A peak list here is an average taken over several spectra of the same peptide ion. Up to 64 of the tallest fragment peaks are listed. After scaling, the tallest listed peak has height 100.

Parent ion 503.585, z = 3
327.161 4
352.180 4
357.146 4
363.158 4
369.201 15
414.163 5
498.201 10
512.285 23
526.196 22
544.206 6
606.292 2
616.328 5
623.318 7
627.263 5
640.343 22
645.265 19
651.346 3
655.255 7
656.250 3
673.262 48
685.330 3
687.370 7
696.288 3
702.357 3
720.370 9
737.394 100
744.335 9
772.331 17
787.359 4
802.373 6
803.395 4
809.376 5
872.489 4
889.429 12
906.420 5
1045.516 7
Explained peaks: 737.39 is y6, 673.26 is b5, 512.29 is y4, 526.20 is b4, 640.34 is y5, 645.27 is a5, 772.33 is b6, 369.20 is y6++, 498.20 is a4, 720.37 is y6-NH3, 744.34 is a6, 623.32 is y5-NH3, 655.26 is b5-H2O, 327.16 is PQT internal, 656.25 is b5-H2O 13C
Likeliest peptide: HSDWFVPQTVHR
How sure: highly likely, 90%
Runners-up: none close
Chemical formula: C69H97N21O18; Monoisotopic mass: 1507.7320 Da; Order taken from the database: H1-W4, T9-R12

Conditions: This sample is of Zea mays origin. Which fragmentation method? CID.